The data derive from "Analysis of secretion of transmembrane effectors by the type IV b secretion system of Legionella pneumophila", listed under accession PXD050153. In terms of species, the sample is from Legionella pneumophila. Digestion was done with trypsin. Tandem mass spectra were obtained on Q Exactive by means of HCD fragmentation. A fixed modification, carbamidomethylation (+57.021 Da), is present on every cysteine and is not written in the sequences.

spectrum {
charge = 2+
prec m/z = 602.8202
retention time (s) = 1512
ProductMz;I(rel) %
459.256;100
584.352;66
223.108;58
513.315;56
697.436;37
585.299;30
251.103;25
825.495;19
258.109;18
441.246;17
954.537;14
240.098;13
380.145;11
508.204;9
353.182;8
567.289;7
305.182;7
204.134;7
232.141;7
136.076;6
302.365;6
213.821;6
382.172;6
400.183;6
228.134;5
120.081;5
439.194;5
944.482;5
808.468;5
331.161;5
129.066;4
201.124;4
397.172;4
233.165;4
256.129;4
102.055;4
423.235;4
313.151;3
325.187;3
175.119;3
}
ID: SYEQIAPAIGR
Match confidence: very high
Modified residues: none; Theoretical neutral mass: 1203.6248 Da; Error: +0.9 ppm; Cleavages seen: 7 of 10; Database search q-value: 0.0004; Neutral mass: 1203.626 Da; Order not fixed by the main ion series: S1-Y2, P7-I9
Ion assignments: 102.055 = immonium E | 136.076 = immonium Y | 175.119 = y1+ | 223.108 = a2+ | 232.141 = y2+ | 240.098 = int(EQ-H2O) | 251.103 = b2+ | 258.109 = int(EQ) | 380.145 = b3+ | 508.204 = b4+ | 513.315 = y5+ | 584.352 = y6+ | 697.436 = y7+ | 808.468 = y8-NH3+ | 825.495 = y8+ | 954.537 = y9+